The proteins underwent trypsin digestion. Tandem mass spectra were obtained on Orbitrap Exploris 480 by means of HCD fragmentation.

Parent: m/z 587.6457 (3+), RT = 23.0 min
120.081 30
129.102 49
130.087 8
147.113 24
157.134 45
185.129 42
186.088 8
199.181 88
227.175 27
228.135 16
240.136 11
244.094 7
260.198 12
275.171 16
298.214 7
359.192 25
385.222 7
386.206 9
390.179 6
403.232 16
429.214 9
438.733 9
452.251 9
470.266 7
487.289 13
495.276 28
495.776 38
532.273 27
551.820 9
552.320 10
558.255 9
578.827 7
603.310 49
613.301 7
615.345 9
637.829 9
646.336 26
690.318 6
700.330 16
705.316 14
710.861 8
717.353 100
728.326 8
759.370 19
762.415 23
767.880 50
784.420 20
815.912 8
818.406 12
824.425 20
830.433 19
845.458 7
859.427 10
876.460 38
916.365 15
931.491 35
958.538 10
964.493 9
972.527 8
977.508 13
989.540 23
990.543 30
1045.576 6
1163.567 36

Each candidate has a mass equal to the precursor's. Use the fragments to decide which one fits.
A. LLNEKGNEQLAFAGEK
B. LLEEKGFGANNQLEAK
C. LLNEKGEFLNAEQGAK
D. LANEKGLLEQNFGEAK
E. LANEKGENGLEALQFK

C, LLNEKGEFLNAEQGAK.

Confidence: confident
Explained peaks: {"imm(F)": 120.081, "y1-H2O": 129.102, "y1-NH3": 130.087, "y1": 147.113, "NA internal": 186.088, "a2": 199.181, "b2": 227.175, "LN internal": 228.135, "NE internal": 244.094, "y3": 275.171, "y4-H2O": 385.222, "y4-NH3": 386.206, "y4": 403.232, "b4-H2O": 452.251, "b4": 470.266, "y5": 532.273, "y6": 603.310, "y12-NH3²⁺": 637.829, "y12²⁺": 646.336, "y7-NH3": 700.330, "y13²⁺": 710.861, "y7": 717.353, "y14-NH3²⁺": 759.370, "y14²⁺": 767.880, "b7": 784.420, "y15-NH3²⁺": 815.912, "y15²⁺": 824.425, "y8": 830.433, "b8": 931.491, "y9": 977.508, "y11": 1163.567}
Likely interfering peptide: ALLNFQKPDK, 2+, precursor 587.34. Ions: b2 185.129, b3 298.214, y3 359.192, y4 487.289, y5 615.345, y6 762.415, y7 876.460, y8 989.540